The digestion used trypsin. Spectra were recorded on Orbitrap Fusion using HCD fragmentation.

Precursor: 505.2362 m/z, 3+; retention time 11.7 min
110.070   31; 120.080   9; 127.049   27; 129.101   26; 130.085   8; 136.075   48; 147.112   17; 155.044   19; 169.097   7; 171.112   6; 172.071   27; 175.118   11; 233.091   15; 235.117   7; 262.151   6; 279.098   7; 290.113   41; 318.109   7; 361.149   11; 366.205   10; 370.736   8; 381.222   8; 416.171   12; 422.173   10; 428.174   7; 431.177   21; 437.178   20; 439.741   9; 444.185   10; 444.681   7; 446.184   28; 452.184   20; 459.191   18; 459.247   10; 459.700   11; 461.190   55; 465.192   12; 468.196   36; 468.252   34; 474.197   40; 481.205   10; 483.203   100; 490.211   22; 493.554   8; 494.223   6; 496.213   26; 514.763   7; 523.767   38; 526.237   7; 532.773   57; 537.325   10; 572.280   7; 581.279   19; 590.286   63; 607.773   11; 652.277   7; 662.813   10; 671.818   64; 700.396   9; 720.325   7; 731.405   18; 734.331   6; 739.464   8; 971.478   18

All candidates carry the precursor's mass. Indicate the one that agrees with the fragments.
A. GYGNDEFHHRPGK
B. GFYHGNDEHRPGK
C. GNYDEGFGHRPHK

C, peptide GNYDEGFGHRPHK.

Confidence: 0.99
Annotated peaks: 110.070 = H immonium, 120.080 = F immonium, 129.101 = y1-H2O, 130.085 = y1-NH3, 136.075 = Y immonium, 147.112 = y1, 155.044 = b2-NH3, 172.071 = b2, 235.117 = int(PH), 279.098 = int(YD), 318.109 = b3-NH3, 366.205 = y6^2+, 381.222 = y3, 439.741 = y7^2+, 468.252 = y8^2+, 523.767 = y9-H2O^2+, 532.773 = y9^2+, 537.325 = y4, 581.279 = y10-H2O^2+, 590.286 = y10^2+, 662.813 = y11-H2O^2+, 671.818 = y11^2+, 720.325 = y12-NH3^2+, 731.405 = y6